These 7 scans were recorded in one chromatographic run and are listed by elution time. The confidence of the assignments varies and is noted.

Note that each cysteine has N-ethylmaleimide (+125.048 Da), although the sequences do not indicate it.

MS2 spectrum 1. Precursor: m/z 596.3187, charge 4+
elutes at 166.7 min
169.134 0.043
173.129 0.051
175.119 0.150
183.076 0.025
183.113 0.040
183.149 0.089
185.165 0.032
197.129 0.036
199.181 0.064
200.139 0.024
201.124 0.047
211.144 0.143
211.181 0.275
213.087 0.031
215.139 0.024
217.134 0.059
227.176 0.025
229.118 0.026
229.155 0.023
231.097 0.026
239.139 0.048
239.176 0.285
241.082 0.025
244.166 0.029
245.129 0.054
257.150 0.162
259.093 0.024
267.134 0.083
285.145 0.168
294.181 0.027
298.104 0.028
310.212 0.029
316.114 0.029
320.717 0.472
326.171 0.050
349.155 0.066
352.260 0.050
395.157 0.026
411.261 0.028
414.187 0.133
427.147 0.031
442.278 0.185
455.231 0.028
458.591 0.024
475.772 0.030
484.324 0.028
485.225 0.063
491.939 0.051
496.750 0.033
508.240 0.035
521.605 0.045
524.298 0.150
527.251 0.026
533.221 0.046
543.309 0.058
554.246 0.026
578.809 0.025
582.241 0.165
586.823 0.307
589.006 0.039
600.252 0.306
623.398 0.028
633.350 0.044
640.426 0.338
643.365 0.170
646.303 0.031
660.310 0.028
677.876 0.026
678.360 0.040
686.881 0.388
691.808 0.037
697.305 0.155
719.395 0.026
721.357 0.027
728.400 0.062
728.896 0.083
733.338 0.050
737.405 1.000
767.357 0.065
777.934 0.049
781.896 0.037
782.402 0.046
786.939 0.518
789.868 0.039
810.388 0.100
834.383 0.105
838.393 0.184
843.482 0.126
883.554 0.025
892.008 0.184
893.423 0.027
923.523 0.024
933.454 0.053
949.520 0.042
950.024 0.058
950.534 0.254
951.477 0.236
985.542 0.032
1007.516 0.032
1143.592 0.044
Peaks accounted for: y13++ at 737.41, y14++ at 786.94, y5++ at 320.72, y12++ at 686.88, y5 at 640.43, y10++ at 586.82, b5 at 600.25, y7++ at 442.28, y16++ at 892.01, y11++ at 643.37, b2 at 285.15, b5-H2O at 582.24, a2 at 257.15, b6 at 697.31, y1 at 175.12, internal PL at 211.14, b3 at 414.19, y15++ at 843.48, b7 at 810.39, internal PL-CO at 183.15, y13-NH3++ at 728.90, b2-H2O at 267.13, b4 at 485.23, y13-H2O++ at 728.40, y9++ at 543.31, y17++ M+1 at 950.02, internal VT-CO at 173.13, y13+++ at 491.94, internal DPL at 326.17, y14-H2O++ at 777.93, internal VT at 201.12, y17+++ at 633.35, internal PV-CO at 169.13, y17++ at 949.52, internal VT-H2O at 183.11, internal PV at 197.13, internal DP at 213.09, internal EAD at 316.11, internal PLV at 310.21, y5-NH3 at 623.40, internal PLVT at 411.26, internal EAD-H2O at 298.10, internal EE-CO at 231.10, y12-H2O++ at 677.88, y7 at 883.55, internal EE-H2O at 241.08, internal EE at 259.09
Likeliest peptide: [Acetyl]-LEEADPLVTSLSSDKDPVLRR
Estimated probability: 90%
Calculated mass: 2381.2438 Da | Precursor mass error: +0.8 ppm | Bond coverage: 14 of 20 | Neutral mass: 2381.246 Da

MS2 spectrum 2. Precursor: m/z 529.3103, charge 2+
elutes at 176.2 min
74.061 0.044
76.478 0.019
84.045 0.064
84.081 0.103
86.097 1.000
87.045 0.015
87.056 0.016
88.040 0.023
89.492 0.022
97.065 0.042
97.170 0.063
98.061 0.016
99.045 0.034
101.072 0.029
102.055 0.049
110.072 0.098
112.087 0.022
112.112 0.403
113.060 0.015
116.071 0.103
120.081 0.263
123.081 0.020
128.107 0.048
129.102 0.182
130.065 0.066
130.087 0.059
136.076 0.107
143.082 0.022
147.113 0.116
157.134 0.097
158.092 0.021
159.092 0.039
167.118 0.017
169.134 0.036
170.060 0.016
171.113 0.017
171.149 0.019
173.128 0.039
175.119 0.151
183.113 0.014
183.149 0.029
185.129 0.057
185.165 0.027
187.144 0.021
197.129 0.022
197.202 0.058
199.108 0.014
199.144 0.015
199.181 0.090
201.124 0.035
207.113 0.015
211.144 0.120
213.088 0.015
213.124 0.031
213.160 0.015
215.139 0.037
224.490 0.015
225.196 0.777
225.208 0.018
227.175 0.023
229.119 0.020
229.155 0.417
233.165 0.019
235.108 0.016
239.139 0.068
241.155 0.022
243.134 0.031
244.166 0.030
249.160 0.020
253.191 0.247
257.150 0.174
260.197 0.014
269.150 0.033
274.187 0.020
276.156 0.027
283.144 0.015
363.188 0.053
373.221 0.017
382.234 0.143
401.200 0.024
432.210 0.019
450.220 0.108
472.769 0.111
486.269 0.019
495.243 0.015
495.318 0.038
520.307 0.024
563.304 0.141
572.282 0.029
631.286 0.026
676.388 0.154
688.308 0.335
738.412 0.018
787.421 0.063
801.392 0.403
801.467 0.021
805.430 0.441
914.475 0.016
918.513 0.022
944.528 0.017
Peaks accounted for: L/I immonium at 86.10, a2 at 225.20, y7 at 805.43, a1 at 112.11, b2 at 253.19, y1-H2O at 129.10, y6 at 676.39, b3 at 382.23, y5 at 563.30, y1 at 147.11, y4 at 450.22, K-NH3 immonium at 84.08, internal II-CO at 199.18, E-H2O immonium at 84.05, y7-H2O at 787.42, y1-NH3 at 130.09, y3 at 363.19, E immonium at 102.06, internal IS-CO at 173.13, b4 at 495.32, internal LE-CO at 215.14, internal IS at 201.12, internal LE at 243.13, y2 at 276.16, parent-H2O++ at 520.31, internal II at 227.18, y8 at 918.51, y4-H2O at 432.21, internal IS-H2O at 183.11
Likeliest peptide: [Delta:H(2)C(2)]-LLEIISSEK
Estimated probability: 75%
Neutral mass: 1056.606 Da

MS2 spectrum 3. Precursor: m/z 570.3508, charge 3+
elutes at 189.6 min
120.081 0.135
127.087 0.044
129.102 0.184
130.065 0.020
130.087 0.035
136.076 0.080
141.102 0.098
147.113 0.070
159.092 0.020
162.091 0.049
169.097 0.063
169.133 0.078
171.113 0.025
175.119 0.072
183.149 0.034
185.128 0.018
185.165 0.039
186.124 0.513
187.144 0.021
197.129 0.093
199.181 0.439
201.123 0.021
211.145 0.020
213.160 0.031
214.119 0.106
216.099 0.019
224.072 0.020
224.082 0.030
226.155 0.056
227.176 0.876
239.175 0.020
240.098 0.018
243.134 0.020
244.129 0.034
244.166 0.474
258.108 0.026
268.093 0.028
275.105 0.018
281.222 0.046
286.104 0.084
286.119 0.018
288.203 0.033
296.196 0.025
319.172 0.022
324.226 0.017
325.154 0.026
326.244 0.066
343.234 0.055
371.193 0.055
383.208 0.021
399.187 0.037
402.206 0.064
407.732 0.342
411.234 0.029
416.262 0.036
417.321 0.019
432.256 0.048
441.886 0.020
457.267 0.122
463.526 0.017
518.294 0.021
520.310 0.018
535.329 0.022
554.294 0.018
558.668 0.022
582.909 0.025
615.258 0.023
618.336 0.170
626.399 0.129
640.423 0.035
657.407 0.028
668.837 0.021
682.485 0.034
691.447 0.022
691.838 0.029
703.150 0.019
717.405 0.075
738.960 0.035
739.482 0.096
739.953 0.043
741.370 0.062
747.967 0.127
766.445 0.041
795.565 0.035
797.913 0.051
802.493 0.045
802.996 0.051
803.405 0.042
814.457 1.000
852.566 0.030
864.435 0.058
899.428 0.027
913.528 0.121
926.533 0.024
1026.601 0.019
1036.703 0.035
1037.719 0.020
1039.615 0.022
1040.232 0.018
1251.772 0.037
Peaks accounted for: a2 at 186.12, y2 at 244.17, y1-H2O at 129.10, y13++ at 747.97, b2 at 214.12, y1 at 147.11, y2-H2O at 226.16, y3 at 343.23, y11++ at 640.42, y1-NH3 at 130.09, y13-H2O++ at 738.96, y7 at 795.57, y6 at 682.49, y10++ at 582.91
Likeliest peptide: NVNTDKLQLLLLVPK selected as M+1
Estimated probability: 99%
Calculated mass: 1707.0295 Da | Bond coverage: 8 of 14 | Neutral mass: 1708.031 Da (M+1 peak)

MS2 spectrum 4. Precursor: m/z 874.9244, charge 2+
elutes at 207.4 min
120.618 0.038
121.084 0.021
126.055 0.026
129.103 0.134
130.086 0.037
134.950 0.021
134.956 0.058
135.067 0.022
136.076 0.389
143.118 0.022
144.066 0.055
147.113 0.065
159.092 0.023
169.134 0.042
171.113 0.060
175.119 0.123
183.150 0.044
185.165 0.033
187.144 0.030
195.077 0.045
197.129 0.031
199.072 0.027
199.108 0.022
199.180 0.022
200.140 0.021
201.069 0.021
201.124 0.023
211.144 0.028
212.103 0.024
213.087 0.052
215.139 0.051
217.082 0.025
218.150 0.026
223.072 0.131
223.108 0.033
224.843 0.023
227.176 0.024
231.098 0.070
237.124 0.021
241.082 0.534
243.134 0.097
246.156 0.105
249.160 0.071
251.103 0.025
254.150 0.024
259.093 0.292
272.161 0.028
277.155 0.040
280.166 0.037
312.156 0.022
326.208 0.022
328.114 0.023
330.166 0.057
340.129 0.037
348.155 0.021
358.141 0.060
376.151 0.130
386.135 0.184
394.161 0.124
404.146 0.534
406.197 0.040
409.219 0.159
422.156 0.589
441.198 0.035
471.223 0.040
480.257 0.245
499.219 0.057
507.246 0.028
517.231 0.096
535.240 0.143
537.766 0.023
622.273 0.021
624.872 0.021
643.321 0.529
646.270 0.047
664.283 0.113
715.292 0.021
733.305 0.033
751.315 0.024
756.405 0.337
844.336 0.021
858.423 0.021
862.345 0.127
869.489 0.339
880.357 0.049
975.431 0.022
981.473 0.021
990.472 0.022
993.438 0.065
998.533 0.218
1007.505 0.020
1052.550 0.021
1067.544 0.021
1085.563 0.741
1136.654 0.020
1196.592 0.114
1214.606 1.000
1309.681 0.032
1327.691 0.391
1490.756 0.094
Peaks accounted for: y10 at 1214.61, y9 at 1085.56, b3 at 422.16, b3-H2O at 404.15, b2-H2O at 241.08, y5 at 643.32, y11 at 1327.69, Y immonium at 136.08, y7 at 869.49, y6 at 756.41, b2 at 259.09, y4 at 480.26, y8 at 998.53, y3 at 409.22, b4 at 535.24, b7-H2O at 862.35, a3 at 394.16, y1 at 175.12, y10-H2O at 1196.59, b5 at 664.28, y2 at 246.16, internal IE at 243.13, b4-H2O at 517.23, y12 at 1490.76, internal YI-CO at 249.16, a2 at 231.10, b8 at 993.44, internal IES at 330.17, a1 at 144.07, internal IE-CO at 215.14, b7 at 880.36, b5-H2O at 646.27, internal YIE at 406.20, internal YI at 277.16, internal SY-CO at 223.11, b6-H2O at 733.31, y11-H2O at 1309.68, a4 at 507.25, internal ES-H2O at 199.07, internal ES at 217.08, internal SY at 251.10, internal LI at 227.18, b6 at 751.32, internal LI-CO at 199.18, b8-H2O at 975.43, internal IES-H2O at 312.16, y9-H2O at 1067.54
Likeliest peptide: [Acetyl]-ESYIESELIYAYAR
Estimated probability: 85%
Calculated mass: 1747.8305 Da | Precursor mass error: +2.2 ppm | Bond coverage: 12 of 13 | Neutral mass: 1747.834 Da

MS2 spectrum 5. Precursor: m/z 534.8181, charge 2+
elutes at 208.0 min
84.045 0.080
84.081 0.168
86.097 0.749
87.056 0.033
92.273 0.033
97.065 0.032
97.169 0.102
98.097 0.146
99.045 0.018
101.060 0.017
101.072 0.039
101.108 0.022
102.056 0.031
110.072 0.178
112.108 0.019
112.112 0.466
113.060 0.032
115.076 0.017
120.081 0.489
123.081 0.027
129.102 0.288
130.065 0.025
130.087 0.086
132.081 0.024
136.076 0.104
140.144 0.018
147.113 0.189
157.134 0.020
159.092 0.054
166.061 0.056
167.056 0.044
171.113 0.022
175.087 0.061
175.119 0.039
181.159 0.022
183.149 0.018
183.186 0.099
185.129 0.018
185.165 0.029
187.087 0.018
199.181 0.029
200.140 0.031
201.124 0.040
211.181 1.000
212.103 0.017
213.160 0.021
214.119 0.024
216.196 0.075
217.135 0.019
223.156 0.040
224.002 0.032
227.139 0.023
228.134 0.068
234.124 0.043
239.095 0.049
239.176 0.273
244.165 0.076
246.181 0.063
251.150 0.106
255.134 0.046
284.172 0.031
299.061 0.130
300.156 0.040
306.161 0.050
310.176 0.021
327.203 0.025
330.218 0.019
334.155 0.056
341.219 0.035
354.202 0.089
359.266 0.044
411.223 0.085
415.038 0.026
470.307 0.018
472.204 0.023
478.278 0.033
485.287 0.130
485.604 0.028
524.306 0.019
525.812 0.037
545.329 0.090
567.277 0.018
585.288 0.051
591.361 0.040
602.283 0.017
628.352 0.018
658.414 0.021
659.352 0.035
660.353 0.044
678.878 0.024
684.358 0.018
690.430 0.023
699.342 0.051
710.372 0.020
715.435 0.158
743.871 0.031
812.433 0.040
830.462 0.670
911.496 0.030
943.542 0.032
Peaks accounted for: a2 at 211.18, L/I immonium at 86.10, y8 at 830.46, y1-H2O at 129.10, b2 at 239.18, y1 at 147.11, K-NH3 immonium at 84.08, y7 at 715.44, a1 at 98.10, y5 at 545.33, b3 at 354.20, y1-NH3 at 130.09, b4 at 411.22, E-H2O immonium at 84.05, internal GLG at 228.13, y2 at 246.18, y3 at 359.27, internal LGE at 300.16, parent-H2O++ at 525.81, y9 at 943.54, E immonium at 102.06, internal LV-CO at 185.17, internal GL at 171.11, K immonium at 101.11, y6 at 658.41, internal LV at 213.16, b7 at 710.37, b5 at 524.31
Likeliest peptide: [Delta:H(2)C(2)]-VLDGLGELVK
Estimated probability: 85%
Calculated mass: 1067.6227 Da | Precursor mass error: -0.9 ppm | Bond coverage: 8 of 9 | Neutral mass: 1067.622 Da

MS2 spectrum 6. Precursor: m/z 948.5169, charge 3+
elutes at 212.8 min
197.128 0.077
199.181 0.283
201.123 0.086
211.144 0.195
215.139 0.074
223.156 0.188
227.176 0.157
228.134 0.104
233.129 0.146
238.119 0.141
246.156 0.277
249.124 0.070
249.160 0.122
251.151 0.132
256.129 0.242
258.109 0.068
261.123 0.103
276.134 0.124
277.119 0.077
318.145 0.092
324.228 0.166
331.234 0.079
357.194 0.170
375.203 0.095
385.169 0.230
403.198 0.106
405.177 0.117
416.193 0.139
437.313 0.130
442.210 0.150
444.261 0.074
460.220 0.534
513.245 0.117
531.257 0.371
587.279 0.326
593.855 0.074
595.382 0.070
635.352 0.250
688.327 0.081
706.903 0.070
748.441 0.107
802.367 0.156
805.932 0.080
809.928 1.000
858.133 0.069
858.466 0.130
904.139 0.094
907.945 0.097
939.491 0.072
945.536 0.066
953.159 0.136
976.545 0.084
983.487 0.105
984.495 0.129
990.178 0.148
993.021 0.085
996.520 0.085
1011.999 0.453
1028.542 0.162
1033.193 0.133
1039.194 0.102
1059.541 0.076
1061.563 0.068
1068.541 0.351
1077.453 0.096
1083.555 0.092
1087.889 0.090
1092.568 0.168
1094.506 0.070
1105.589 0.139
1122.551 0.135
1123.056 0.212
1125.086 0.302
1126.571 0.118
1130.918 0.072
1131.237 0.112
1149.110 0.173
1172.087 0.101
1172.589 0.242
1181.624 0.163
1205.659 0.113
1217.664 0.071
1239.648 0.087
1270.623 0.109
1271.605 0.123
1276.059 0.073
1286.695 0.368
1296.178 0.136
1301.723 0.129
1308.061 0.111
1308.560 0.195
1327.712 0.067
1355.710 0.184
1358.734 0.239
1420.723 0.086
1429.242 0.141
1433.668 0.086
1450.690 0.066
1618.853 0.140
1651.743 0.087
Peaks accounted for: y17++ at 1012.00, y22++ at 1286.70, y18++ at 1068.54, y19++ at 1125.09, y20++ at 1181.62, y22+++ M+1 at 858.47, y16++ at 983.49, b18++ at 976.55, y18-H2O++ at 1059.54, y3-H2O at 444.26, b6 at 595.38, y9 at 1094.51, y22+++ at 858.13
Likeliest peptide: SALPLLLLGYQVRPIDDSSTNQW[Oxidation]IK
Estimated probability: 35%
Neutral mass: 2842.529 Da

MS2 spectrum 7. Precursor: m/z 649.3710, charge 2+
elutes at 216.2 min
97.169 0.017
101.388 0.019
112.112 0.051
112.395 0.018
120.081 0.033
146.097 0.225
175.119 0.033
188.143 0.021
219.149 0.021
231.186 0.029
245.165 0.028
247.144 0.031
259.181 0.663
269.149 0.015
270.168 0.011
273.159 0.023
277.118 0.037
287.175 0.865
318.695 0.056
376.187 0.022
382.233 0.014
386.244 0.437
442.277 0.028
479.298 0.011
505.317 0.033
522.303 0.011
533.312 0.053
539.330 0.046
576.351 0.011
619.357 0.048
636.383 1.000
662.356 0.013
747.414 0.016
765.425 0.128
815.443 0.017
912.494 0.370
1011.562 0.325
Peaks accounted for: y6 at 636.38, b2 at 287.18, a2 at 259.18, b3 at 386.24, y8 at 912.49, y9 at 1011.56, y7 at 765.43, y6++ at 318.70, b4 at 533.31, a1 at 112.11, y6-NH3 at 619.36, y5 at 539.33, internal FE at 277.12, F immonium at 120.08, a4 at 505.32, y1 at 175.12, internal FV at 247.14, y4 at 442.28, internal VFE at 376.19, internal FV-CO at 219.15, y7-H2O at 747.41, b5 at 662.36, y5++ at 270.17, y5-NH3 at 522.30
Likeliest peptide: [Delta:H(2)C(2)]-IFVFEPPPGIR
Estimated probability: 90%
Calculated mass: 1296.7230 Da | Precursor mass error: +3.4 ppm | Bond coverage: 7 of 10 | Neutral mass: 1296.727 Da

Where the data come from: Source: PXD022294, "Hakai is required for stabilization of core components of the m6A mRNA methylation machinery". The sample derives from Drosophila melanogaster. Recorded for this sample: strain: S2R+; material: cells; genotype: control knockdown (lacZ dsRNA). enzyme=trypsin. The instrument was Q Exactive Plus, and the fragmentation method was HCD.